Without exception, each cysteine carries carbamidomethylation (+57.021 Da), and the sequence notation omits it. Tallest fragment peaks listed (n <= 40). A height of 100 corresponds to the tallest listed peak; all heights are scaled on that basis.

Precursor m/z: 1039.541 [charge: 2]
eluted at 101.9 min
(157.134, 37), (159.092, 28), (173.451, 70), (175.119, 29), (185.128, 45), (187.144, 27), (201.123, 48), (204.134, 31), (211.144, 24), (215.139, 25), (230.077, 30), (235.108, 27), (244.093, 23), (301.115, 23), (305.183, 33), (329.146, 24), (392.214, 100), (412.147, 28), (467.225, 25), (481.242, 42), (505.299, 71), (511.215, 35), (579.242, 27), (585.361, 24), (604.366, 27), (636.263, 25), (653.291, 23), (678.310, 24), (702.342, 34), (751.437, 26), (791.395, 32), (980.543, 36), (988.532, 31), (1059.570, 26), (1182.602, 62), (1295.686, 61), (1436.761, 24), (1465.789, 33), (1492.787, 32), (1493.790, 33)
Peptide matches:
  ALANNEGILSDTGAFVISTGK (0.99)
Matched intensity: 50%; Measured neutral mass: 2077.067 Da; Order not fixed by the main ion series: A1-L2, A3-E6, G7-I8, S10-D11, T12-A14, G20-K21
What each peak is:
  157.134 a2
  185.128 b2
  201.123 LS internal
  204.134 y2
  244.093 NE internal
  301.115 NEG internal
  305.183 y3
  392.214 y4
  467.225 b5-NH3
  505.299 y5
  604.366 y6
  653.291 b7-NH3
  751.437 y7
  980.543 y10
  1182.602 y12
  1295.686 y13
  1465.789 y15

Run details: Sample from Fusobacterium nucleatum subsp. nucleatum ATCC 23726. Sample conditions: strain: ATCC 23726; material: cells; genome: NZ_CP028109.1. Protease for the digest: trypsin. Measured on Orbitrap Fusion (HCD).